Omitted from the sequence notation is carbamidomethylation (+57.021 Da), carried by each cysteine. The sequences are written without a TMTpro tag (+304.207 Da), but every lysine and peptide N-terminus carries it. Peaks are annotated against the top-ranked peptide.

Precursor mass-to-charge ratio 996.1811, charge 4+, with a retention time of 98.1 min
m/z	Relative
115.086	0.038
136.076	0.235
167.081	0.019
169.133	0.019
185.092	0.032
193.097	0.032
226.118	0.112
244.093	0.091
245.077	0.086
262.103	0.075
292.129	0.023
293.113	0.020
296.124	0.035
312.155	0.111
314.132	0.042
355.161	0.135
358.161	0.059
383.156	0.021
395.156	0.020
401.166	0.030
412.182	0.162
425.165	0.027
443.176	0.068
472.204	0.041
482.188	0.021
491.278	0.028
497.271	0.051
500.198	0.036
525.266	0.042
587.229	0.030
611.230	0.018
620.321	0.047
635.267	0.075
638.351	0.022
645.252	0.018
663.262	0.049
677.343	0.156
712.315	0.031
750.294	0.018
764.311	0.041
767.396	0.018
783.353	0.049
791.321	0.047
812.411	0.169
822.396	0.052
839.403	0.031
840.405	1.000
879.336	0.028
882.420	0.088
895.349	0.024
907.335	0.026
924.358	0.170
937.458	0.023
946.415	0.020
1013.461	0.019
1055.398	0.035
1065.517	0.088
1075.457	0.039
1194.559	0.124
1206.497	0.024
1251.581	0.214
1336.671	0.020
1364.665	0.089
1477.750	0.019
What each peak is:
* 262.103 = y2
* 425.165 = y3
* 482.188 = y4
* 611.230 = y5
* 924.358 = y8
* 1055.398 = y9
* 491.278 = b2
* 620.321 = b3
* 677.343 = b4
* 840.405 = b5
* 937.458 = b6
* 1065.517 = b7
* 1194.559 = b8
* 1251.581 = b9
* 1364.665 = b10
* 1477.750 = b11
* 244.093 = y2-H2O
* 245.077 = y2-NH3
* 907.335 = y8-NH3
* 822.396 = b5-H2O
* 812.411 = a5
* 1336.671 = a10
* 167.081 = int. PS-H2O
* 185.092 = int. PS
* 226.118 = int. PQ
* 292.129 = int. YQ
* 293.113 = int. YE
* 296.124 = int. PSE-H2O
* 312.155 = int. PVD
* 314.132 = int. PSE
* 355.161 = int. PQE
* 358.161 = int. LED
* 401.166 = int. PSSE
* 412.182 = int. PQEG
* 443.176 = int. PSEE
* 472.204 = int. PSSEA
* 500.198 = int. PSEEG
* 525.266 = int. PQEGI
* 635.267 = int. PSSEAY
* 638.351 = int. PQEGIL
* 663.262 = int. PSEEGY
* 136.076 = immonium Y
Best candidate: GEEGYPQEGILEDMPVDPSSEAYEMPSEEGYQD, 99%
Calculated mass: 3980.6940 Da; Precursor mass error: +0.3 ppm; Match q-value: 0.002; Observed mass: 3980.695 Da; Termini: one end was not made by the enzyme

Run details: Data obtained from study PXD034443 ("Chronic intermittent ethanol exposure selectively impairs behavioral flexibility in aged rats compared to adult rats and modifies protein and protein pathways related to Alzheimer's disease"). The material is from Rattus norvegicus. Sample conditions: material: hippocampus; time: aged (70 weeks old at start); tmt mix: ethanol gavage and water gavage rats; fraction: 23. The protein sample was treated with trypsin for digestion. MS used: Q Exactive HF.